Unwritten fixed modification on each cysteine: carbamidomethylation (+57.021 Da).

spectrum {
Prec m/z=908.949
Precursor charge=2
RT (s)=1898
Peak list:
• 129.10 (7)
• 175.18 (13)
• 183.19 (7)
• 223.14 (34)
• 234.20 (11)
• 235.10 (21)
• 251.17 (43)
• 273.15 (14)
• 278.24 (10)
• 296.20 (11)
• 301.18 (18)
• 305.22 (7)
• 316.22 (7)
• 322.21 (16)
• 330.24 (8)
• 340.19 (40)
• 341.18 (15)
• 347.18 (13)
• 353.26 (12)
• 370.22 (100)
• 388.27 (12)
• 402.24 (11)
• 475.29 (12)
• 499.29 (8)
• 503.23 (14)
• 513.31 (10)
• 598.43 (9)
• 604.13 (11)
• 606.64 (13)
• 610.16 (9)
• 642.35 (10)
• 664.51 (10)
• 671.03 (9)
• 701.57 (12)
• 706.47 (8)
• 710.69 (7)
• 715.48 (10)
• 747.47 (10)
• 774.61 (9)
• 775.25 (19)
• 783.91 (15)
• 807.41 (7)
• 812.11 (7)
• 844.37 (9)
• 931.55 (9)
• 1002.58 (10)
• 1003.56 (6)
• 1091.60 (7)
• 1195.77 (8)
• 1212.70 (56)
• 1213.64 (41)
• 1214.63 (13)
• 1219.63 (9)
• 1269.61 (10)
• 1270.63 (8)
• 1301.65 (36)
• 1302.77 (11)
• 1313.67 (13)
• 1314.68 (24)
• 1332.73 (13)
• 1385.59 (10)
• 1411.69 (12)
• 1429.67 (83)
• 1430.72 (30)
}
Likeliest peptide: HLHPIQTSFQEATASK and a sodium ion in place of a proton (+21.982 Da), position not fixed by the fragments (90%)
From protein: Nuclear pore membrane glycoprotein 210 (NUP210, Q8TEM1) | Species: Homo sapiens
Peaks accounted for: y1-H2O (129.10) | a2 (223.14) | y2 (234.20) | b2 (251.17) | y3 (305.22) | b3-H2O (370.22) | b3 (388.27) | b5 (598.43) | b11 2+ (671.03) | y13 2+ (715.48) | y10 (1091.60) | y11 (1219.63) | y12-H2O (1314.68) | y12 (1332.73) | b12 (1411.69) | y13 (1429.67) | y13 M+1 (1430.72)

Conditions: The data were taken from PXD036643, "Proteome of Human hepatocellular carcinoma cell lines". In terms of species, the sample is from Homo sapiens. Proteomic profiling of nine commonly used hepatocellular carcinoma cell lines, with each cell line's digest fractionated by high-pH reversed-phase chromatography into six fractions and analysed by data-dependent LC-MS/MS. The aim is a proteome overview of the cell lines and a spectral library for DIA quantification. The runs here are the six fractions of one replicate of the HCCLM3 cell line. Experimental condition: run type: fraction series; strain: HCCLM3; material: cultured cells; health: hepatocellular carcinoma; medium: DMEM with 10% fetal bovine serum; extract: whole-cell lysate tryptic peptides, high-pH reversed-phase fractionated; fraction: 5. The peptides result from digestion with trypsin. Peptides were fragmented with HCD and the spectra were recorded on Q Exactive HF. Fragment m/z values are accurate only to about 0.5.